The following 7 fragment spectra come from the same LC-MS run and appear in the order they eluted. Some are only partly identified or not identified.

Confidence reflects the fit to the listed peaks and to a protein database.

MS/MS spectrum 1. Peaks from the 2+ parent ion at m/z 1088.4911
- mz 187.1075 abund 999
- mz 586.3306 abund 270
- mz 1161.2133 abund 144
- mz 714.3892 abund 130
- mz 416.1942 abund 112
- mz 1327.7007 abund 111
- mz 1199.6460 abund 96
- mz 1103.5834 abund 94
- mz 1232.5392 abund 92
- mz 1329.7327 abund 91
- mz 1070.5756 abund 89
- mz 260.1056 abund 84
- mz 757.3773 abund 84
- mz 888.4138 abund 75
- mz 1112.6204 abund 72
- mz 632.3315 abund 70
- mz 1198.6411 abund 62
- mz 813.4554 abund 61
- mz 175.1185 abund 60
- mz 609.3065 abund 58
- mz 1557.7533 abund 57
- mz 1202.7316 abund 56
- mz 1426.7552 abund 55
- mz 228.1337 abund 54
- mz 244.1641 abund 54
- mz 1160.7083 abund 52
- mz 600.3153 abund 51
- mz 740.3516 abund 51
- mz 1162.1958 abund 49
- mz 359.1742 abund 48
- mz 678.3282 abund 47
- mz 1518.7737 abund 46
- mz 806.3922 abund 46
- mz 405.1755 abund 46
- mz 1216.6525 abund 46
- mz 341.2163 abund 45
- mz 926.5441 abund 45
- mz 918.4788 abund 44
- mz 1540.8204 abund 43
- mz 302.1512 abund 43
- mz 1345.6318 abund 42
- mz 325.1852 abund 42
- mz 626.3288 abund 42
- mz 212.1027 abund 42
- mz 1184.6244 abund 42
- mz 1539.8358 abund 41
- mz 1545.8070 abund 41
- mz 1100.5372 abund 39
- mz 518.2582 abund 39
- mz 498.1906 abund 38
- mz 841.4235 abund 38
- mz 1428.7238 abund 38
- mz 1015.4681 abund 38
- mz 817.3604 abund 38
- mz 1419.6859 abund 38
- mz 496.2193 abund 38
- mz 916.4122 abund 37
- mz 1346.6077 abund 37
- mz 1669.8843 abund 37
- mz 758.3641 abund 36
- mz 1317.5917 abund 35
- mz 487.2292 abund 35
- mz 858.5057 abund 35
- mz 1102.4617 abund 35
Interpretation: MGINPIMMSAGELESGNAGEPA
Confidence: good
Matched intensity: 35%
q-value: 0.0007
Peptide ends: one end was not made by the enzyme
Interpreted peaks: 187.11 -> y2+, 302.15 -> b3+, 416.19 -> b4+, 626.33 -> b6+, 757.38 -> b7+, 888.41 -> b8+, 1232.54 -> b12+, 1345.63 -> b13+, 496.22 -> b5-NH3+, 609.31 -> b6-NH3+, 740.35 -> b7-NH3+, 325.19 -> int INP

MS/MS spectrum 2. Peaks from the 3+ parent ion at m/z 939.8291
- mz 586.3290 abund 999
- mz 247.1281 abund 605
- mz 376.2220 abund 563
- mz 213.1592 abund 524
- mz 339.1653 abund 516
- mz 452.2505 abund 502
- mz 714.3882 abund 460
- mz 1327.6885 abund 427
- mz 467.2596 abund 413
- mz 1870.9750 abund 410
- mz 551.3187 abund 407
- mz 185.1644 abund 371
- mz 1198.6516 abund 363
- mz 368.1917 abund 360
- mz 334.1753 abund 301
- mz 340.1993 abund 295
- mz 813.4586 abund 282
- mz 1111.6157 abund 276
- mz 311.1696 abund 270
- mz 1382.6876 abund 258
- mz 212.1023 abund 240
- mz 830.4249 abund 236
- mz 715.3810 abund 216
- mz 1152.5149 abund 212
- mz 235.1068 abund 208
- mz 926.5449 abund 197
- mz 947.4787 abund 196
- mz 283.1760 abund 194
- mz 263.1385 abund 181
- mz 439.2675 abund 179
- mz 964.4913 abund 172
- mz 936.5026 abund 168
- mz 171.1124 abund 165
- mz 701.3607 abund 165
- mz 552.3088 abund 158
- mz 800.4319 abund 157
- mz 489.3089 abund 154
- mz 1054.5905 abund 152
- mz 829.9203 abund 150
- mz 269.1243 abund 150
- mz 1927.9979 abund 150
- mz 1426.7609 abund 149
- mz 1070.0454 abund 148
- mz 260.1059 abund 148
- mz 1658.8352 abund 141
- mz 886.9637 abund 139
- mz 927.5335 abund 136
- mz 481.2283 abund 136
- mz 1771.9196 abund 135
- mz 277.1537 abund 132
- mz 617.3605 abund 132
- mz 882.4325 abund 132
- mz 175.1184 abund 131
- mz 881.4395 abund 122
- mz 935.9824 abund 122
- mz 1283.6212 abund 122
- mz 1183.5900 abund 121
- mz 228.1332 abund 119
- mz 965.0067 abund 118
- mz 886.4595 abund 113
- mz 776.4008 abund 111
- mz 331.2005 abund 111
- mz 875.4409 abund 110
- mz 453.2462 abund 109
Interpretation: VLYLGAASGTTVSHVSDLVGPGGVVYAVE
Confidence: good
Matched intensity: 35%
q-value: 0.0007
Peptide ends: one end was not made by the enzyme
Interpreted peaks: 247.13 -> y2+, 481.23 -> y4+, 947.48 -> y10+, 213.16 -> b2+, 376.22 -> b3+, 489.31 -> b4+, 617.36 -> b6+, 1658.84 -> b17+, 829.92 -> b17++, 1771.92 -> b18+, 886.46 -> b18++, 1870.98 -> b19+, 935.98 -> b19++, 1928.00 -> b20+, 1070.05 -> b23++, 185.16 -> a2+, 212.10 -> int GPG, 269.12 -> int GPGG, 311.17 -> int VGPG, 334.18 -> int YLG, 830.42 -> b17++ isotope, 886.96 -> b18++ isotope

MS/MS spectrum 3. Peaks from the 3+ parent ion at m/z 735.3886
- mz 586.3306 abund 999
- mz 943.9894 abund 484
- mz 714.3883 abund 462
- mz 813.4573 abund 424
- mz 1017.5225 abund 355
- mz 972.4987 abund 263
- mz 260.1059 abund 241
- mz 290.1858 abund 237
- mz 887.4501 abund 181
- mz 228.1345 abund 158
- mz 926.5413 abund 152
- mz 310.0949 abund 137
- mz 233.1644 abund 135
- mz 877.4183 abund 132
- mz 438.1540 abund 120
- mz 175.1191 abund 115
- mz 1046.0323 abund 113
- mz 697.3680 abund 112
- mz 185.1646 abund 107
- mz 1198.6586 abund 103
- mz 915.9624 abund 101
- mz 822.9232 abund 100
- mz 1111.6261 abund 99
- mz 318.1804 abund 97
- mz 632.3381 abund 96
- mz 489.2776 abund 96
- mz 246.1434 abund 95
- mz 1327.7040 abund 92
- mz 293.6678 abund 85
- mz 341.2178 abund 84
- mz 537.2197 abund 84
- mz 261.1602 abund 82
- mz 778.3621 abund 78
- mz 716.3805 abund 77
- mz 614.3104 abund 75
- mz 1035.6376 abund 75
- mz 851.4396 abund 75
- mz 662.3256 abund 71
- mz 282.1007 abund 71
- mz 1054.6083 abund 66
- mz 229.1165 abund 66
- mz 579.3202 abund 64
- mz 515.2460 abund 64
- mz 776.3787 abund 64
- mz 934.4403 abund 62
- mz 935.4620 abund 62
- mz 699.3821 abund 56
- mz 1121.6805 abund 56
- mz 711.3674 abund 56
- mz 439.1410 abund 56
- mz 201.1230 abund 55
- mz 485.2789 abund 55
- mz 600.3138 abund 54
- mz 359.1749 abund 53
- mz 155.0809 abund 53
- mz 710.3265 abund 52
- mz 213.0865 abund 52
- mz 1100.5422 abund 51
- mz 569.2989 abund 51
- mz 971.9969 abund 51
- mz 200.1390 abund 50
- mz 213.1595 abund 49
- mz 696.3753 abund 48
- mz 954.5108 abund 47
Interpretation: (+57.02)-IFLENVIRDAVTYTEHAR
Confidence: fair
Interpreted peaks: 175.12 -> y1+, 776.38 -> y6+, 877.42 -> y7+, 716.38 -> y12++, 822.92 -> y14++, 887.45 -> y15++, 943.99 -> y16++, 1017.52 -> y17++, 318.18 -> b2+, 579.32 -> b9++, 290.19 -> a2+

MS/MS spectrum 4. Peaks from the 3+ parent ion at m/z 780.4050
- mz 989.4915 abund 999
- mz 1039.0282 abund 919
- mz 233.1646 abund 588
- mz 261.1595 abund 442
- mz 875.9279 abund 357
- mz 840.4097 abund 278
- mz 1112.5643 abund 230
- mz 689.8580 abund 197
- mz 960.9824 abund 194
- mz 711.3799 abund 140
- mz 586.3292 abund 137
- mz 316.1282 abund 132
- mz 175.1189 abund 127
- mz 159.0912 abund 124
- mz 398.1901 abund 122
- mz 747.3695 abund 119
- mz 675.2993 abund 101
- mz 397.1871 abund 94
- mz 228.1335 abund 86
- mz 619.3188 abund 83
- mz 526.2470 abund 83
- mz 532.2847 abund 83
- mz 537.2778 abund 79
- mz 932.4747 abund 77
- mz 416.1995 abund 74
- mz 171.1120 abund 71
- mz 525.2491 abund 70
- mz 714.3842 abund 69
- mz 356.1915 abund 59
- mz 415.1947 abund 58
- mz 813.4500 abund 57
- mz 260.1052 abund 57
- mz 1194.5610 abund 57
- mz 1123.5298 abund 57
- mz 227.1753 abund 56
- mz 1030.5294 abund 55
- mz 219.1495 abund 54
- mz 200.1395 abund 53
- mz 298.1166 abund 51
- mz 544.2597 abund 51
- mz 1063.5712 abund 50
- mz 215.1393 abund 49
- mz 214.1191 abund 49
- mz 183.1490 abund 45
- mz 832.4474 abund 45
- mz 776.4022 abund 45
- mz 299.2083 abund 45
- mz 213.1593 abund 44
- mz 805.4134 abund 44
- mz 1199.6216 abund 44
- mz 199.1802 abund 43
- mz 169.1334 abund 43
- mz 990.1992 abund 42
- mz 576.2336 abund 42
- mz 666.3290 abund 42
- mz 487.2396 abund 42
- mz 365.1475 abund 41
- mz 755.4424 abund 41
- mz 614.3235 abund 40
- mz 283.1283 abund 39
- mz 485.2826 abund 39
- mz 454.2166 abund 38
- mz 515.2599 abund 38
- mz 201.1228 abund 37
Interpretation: IFVGGLAWDVTDRQLESAFGR at M+2
Confidence: firm
Matched intensity: 66%
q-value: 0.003
Interpreted peaks: 175.12 -> y1+, 537.28 -> y5+, 1063.57 -> y9+, 532.28 -> y9++, 689.86 -> y12++, 747.37 -> y13++, 840.41 -> y14++, 875.93 -> y15++, 932.47 -> y16++, 960.98 -> y17++, 989.49 -> y18++, 1039.03 -> y19++, 1112.56 -> y20++, 261.16 -> b2+, 233.16 -> a2+, 171.11 -> int GL, 201.12 -> int VT, 214.12 -> int VGG, 228.13 -> int GGL, 159.09 -> immonium W

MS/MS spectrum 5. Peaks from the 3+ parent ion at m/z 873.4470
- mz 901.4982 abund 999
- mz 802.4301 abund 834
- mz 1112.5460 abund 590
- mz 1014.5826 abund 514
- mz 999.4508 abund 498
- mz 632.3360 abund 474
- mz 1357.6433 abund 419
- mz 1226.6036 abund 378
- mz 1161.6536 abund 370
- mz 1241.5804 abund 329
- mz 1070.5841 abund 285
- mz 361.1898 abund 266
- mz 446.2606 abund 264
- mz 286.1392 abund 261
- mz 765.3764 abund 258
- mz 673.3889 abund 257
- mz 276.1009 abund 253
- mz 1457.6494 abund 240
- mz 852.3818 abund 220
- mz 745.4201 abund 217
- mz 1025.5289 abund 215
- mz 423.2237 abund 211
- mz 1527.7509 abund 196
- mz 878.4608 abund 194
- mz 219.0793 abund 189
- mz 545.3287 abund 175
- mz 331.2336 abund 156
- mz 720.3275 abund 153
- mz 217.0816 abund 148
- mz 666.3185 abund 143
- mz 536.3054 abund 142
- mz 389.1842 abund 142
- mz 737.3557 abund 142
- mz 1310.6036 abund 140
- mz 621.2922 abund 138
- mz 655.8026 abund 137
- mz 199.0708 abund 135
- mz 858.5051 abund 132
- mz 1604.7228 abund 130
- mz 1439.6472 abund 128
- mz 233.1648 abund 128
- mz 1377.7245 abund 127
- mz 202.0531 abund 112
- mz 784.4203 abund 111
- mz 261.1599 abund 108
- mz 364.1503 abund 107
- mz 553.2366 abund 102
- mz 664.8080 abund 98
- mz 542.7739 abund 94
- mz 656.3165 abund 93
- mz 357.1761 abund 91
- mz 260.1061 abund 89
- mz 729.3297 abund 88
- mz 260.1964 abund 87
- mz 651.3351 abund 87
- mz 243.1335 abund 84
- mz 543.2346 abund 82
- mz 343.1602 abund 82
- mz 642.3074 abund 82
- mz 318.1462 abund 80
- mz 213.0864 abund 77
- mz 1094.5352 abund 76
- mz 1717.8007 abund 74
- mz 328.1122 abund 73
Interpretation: SNDVHLADFLESEFLVEQVDAIK
Confidence: good
Matched intensity: 64%
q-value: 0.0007
Interpreted peaks: 260.20 -> y2+, 331.23 -> y3+, 446.26 -> y4+, 545.33 -> y5+, 673.39 -> y6+, 802.43 -> y7+, 901.50 -> y8+, 1014.58 -> y9+, 1161.65 -> y10+, 1377.72 -> y12+, 553.24 -> b5+, 666.32 -> b6+, 737.36 -> b7+, 852.38 -> b8+, 999.45 -> b9+, 1112.55 -> b10+, 1241.58 -> b11+, 621.29 -> b11++, 664.81 -> b12++, 1457.65 -> b13+, 729.33 -> b13++, 1604.72 -> b14+, 1717.80 -> b15+, 784.42 -> y7-H2O+, 720.33 -> b7-NH3+, 1094.54 -> b10-H2O+, 1310.60 -> b12-H2O+, 655.80 -> b12-H2O++, 1439.65 -> b13-H2O+, 199.07 -> int ES-H2O, 217.08 -> int ES, 233.16 -> int FL-CO, 243.13 -> int LE, 261.16 -> int FL, 286.14 -> int VDA, 343.16 -> int QVD, 357.18 -> int VEQ, 364.15 -> int SEF

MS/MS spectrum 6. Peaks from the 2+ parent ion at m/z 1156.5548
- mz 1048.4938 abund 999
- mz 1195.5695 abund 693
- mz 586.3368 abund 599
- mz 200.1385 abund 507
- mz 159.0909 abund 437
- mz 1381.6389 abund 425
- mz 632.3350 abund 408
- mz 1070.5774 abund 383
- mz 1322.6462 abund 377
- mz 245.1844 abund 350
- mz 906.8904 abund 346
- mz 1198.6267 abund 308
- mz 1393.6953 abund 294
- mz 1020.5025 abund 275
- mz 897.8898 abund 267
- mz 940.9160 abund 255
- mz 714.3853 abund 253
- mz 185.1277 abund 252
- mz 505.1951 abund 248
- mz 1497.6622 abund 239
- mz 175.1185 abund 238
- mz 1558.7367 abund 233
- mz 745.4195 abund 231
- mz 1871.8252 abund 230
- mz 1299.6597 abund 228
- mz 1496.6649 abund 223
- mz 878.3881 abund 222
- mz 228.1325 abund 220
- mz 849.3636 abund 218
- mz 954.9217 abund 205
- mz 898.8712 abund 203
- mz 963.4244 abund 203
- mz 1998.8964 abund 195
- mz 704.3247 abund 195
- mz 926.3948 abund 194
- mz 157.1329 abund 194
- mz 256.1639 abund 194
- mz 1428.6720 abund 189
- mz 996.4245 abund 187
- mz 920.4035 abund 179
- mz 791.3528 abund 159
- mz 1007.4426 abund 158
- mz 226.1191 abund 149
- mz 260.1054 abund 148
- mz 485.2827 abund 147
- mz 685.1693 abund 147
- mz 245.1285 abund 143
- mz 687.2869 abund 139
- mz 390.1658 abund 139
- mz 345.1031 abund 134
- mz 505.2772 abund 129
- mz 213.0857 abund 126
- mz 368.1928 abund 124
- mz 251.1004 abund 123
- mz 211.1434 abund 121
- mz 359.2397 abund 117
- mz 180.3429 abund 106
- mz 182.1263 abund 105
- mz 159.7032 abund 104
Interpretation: KAPYEDSSGIFWDNDSLAALL
Confidence: firm
Matched intensity: 47%
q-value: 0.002
Peptide ends: one end was not made by the enzyme
Interpreted peaks: 245.18 -> y2+, 200.14 -> b2+, 704.32 -> b6+, 791.35 -> b7+, 878.39 -> b8+, 1048.49 -> b10+, 1195.57 -> b11+, 1381.64 -> b12+, 1496.66 -> b13+, 906.89 -> b16++, 963.42 -> b17++, 1998.90 -> y18-NH3+, 182.13 -> b2-H2O+, 687.29 -> b6-NH3+, 897.89 -> b16-H2O++, 954.92 -> b17-NH3++, 1020.50 -> a10+, 256.16 -> int LAA, 345.10 -> int DND, 390.17 -> int PYE, 505.20 -> int PYED, 159.09 -> immonium W, 1497.66 -> b13+ isotope

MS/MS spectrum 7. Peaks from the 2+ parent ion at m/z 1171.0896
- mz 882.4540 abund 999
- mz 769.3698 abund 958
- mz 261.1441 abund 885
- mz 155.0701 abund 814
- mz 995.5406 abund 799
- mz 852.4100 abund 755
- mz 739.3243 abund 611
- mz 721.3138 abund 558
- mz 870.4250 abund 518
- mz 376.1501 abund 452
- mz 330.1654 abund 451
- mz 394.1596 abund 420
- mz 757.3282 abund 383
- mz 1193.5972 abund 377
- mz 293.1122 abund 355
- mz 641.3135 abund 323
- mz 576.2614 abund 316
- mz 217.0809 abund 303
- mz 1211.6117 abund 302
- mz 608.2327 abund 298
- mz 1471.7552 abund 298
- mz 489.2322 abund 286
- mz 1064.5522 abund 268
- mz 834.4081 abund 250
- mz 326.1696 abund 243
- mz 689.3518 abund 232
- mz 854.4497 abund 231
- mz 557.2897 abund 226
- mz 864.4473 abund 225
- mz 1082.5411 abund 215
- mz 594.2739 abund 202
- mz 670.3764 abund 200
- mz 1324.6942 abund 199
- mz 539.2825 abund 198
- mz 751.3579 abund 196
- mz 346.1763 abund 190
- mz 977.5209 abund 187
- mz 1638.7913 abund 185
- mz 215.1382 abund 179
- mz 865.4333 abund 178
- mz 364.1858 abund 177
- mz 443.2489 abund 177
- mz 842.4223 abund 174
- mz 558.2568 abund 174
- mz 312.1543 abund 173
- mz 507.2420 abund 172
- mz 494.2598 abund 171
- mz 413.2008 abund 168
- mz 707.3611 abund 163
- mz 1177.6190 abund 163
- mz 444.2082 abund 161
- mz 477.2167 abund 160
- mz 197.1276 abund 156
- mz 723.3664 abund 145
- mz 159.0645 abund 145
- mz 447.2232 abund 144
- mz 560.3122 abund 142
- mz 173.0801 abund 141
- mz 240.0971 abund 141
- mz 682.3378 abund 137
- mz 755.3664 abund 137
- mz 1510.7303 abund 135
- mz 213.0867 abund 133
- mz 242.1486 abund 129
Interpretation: YETLSYLPDLSVEQLLSEIE
Confidence: firm
Matched intensity: 44%
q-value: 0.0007
Peptide ends: one end was not made by the enzyme
Interpreted peaks: 261.14 -> y2+, 477.22 -> y4+, 1471.76 -> y13+, 293.11 -> b2+, 394.16 -> b3+, 507.24 -> b4+, 594.27 -> b5+, 757.33 -> b6+, 870.43 -> b7+, 1510.73 -> b13+, 1638.79 -> b14+, 376.15 -> b3-H2O+, 489.23 -> b4-H2O+, 576.26 -> b5-H2O+, 739.32 -> b6-H2O+, 852.41 -> b7-H2O+, 842.42 -> a7+, 312.15 -> int LSE-H2O, 326.17 -> int LPD, 330.17 -> int LSE, 346.18 -> int LSY-H2O, 364.19 -> int LSY, 413.20 -> int PDLS, 443.25 -> int LLSE, 444.21 -> int SVEQ, 641.31 -> int PDLSVE

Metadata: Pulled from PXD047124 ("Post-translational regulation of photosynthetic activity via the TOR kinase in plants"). The sample derives from Nicotiana benthamiana. Conditions of this sample: material: leaf; treatment: AZD-8055 (TOR inhibitor); dose: 10 µM. Digestion protease: trypsin. Spectra were recorded on Q Exactive using HCD fragmentation.